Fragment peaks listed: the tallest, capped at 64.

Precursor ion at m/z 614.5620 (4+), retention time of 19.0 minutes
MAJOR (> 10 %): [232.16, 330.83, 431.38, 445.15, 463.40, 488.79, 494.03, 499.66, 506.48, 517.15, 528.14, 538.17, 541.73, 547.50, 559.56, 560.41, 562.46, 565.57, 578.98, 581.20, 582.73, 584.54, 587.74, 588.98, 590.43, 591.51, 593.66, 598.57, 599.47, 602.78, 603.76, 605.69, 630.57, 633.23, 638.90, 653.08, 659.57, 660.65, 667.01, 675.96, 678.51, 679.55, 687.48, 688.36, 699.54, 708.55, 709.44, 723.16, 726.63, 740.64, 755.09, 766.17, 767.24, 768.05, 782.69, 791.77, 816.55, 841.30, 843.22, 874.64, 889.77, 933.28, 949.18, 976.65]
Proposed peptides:
1) [TMTpro]-GTQSPVHALHFC[Carbamidomethyl]EGAQAQGR (confidence 0.99)
Mods: a TMTpro tag on the N-terminus and carbamidomethylation on C12
Chemical formula: C98[13C]7H164N32[15N]2O32S
Error: +1.7 ppm
Explained intensity: 63%
Bonds covered: 14 of 19
Protein match: Guanine nucleotide-binding protein subunit beta-like protein 1 (GNB1L, Q9BYB4)
Measured neutral mass: 2454.219 Da
Peaks accounted for:
431.38,y4
445.15,b10+++
463.40,b2
506.48,b7++
547.50,b12+++
559.56,y5
560.41,y5 13C
562.46,y10++
590.43,b13+++
593.66,y16+++
598.57,b9++
630.57,y6
633.23,b15+++
667.01,b10++
675.96,b16+++
678.51,b4
679.55,b4 13C
687.48,y7
688.36,y7 13C
723.16,y13++
740.64,b11++
791.77,y14++
816.55,y8
841.30,y15++
874.64,b6
889.77,y16++
933.28,y17++
949.18,b15++
976.65,y9

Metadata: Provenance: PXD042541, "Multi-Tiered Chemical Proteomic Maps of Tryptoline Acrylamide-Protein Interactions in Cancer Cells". The sample is from Homo sapiens. Experimental condition: strain: Ramos; material: cells. Peptides were generated by digestion with trypsin. Fragmented by CID. Fragment tolerance: 0.5 m/z.